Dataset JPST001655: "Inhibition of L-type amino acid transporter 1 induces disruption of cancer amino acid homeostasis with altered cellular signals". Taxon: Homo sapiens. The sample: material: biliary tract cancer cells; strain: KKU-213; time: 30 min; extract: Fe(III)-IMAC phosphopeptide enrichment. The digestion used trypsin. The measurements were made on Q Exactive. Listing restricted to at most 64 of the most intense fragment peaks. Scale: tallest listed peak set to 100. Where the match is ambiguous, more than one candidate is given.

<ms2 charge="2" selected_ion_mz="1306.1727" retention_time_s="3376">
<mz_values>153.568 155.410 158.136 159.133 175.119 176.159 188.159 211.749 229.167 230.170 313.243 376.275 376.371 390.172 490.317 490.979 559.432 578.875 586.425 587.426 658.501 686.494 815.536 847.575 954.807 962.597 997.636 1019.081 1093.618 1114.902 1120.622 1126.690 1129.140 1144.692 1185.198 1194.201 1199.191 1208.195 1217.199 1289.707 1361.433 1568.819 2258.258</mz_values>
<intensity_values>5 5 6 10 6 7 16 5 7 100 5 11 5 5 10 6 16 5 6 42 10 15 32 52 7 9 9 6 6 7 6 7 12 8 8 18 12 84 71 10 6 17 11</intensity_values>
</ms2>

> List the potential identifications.
- [TMT6plex]-K[TMT6plex]VELS[Phospho]ES[Phospho]EEDK[TMT6plex]GGK[TMT6plex] (confidence 0.99)

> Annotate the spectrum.
230.170 is cleaved tag, 376.275 is y1, 490.317 is y3, 559.432 is a1, 587.426 is b1, 658.501 is a2, 686.494 is b2, 815.536 is b3, 847.575 is y4, 962.597 is y5, 997.636 is b5-H3PO4, 1126.690 is b6-H3PO4, 1289.707 is y8-H3PO4